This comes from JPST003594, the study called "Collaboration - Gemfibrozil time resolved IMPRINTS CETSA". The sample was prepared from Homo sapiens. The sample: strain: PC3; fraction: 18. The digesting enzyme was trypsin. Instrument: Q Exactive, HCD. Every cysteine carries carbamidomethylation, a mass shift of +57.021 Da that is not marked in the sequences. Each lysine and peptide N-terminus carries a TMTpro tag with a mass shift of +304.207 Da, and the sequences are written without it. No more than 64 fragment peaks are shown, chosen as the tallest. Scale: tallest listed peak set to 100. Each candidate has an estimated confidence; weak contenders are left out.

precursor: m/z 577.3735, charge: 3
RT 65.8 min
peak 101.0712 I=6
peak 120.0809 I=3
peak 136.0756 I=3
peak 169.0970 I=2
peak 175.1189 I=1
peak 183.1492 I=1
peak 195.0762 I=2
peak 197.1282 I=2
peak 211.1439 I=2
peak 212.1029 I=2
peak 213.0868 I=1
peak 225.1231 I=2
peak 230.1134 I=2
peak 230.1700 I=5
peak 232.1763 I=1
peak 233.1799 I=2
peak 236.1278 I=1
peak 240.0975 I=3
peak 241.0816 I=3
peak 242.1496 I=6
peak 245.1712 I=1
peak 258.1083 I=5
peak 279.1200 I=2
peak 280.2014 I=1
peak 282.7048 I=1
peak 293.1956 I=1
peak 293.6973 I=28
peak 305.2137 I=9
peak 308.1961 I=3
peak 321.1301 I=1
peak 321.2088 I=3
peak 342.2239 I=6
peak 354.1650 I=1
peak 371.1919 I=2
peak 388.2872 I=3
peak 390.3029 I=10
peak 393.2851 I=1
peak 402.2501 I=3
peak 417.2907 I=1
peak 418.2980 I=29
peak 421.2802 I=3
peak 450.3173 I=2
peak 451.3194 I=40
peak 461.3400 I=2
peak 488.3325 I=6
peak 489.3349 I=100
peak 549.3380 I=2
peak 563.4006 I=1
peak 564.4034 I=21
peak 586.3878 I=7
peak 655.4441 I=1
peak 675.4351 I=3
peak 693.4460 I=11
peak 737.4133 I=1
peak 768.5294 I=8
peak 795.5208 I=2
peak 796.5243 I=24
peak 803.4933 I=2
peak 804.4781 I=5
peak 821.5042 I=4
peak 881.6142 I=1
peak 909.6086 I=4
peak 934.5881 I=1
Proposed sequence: IAPPLLQELK (confidence 99%)
PTMs: only the fixed ones
Monoisotopic mass: 1729.0999 Da
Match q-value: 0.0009
Species: Homo sapiens
Neutral mass: 1729.099 Da
Peptide ends: one end was not made by the enzyme
Identified fragments: Imm-Q at 101.0712; internal AP at 169.0970; internal PL-CO at 183.1492; internal PL at 211.1439; internal QE-CO at 230.1134; internal QE-H2O at 240.0975; internal LQ at 242.1496; internal QE at 258.1083; y2²⁺ at 282.7048; tag ion at 305.2137; internal PPL at 308.1961; internal LQE at 371.1919; a1 at 390.3029; y4-H2O²⁺ at 402.2501; b1 at 418.2980; internal PPLL at 421.2802; y1 at 451.3194; a2 at 461.3400; b2 at 489.3349; internal PPLLQ at 549.3380; y2 at 564.4034; b3 at 586.3878; y3-H2O at 675.4351; y3 at 693.4460; a5 at 768.5294; b5 at 796.5243; y4-H2O at 803.4933; y4-NH3 at 804.4781; y4 at 821.5042; a6 at 881.6142; b6 at 909.6086; y5 at 934.5881